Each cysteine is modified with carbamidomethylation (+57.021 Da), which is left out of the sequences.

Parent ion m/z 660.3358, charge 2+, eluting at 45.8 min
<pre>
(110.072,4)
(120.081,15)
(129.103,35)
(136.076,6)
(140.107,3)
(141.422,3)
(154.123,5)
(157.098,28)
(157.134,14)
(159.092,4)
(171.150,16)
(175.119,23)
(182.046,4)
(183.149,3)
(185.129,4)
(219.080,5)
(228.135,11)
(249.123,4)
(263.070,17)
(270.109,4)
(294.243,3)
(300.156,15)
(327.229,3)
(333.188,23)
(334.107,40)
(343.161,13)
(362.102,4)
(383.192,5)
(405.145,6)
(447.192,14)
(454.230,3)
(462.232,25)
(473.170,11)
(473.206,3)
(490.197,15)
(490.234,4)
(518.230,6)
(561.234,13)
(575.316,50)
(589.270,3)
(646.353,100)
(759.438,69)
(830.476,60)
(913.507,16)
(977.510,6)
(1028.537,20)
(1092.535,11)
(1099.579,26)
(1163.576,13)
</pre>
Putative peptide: [+43.0058]-LADM[+15.9949]ALALESAR
ID confidence: highly likely
Modified residues: carbamylation on the N-terminus and oxidation on M4; Formula: C54H94N16O20S; Monoisotopic mass: 1318.6551 Da; Bond coverage: 10 of 11; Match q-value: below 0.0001; Source protein: Short-chain specific acyl-CoA dehydrogenase, mitochondrial (Acads, Q07417); Protein positions: 314-325; Residues whose order the peaks leave open: S10-A11
Fragment ions:
- a1+, 129.103
- b1+, 157.098
- AL-CO internal, 157.134
- y1+, 175.119
- AL internal, 185.129
- M[+15.9949]A internal, 219.080
- b2+, 228.135
- DM[+15.9949] internal, 263.070
- y3+, 333.188
- ADM[+15.9949] internal, 334.107
- b3+, 343.161
- ADM[+15.9949]A internal, 405.145
- DM[+15.9949]AL internal, 447.192
- y4+, 462.232
- b4+, 490.197
- b5+, 561.234
- y5+, 575.316
- y6+, 646.353
- y7+, 759.438
- y8+, 830.476
- y9-CH4SO+, 913.507
- y9+, 977.510
- y10-CH4SO+, 1028.537
- y10+, 1092.535
- y11-CH4SO+, 1099.579
- y11+, 1163.576

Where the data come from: Species: Mus musculus. Sample conditions: strain: NIH3T3; material: cell lysate; extract: biotinylated 20(S)-hydroxycholesterol probe pulldown. Protease used: trypsin. MS/MS fragmentation: HCD.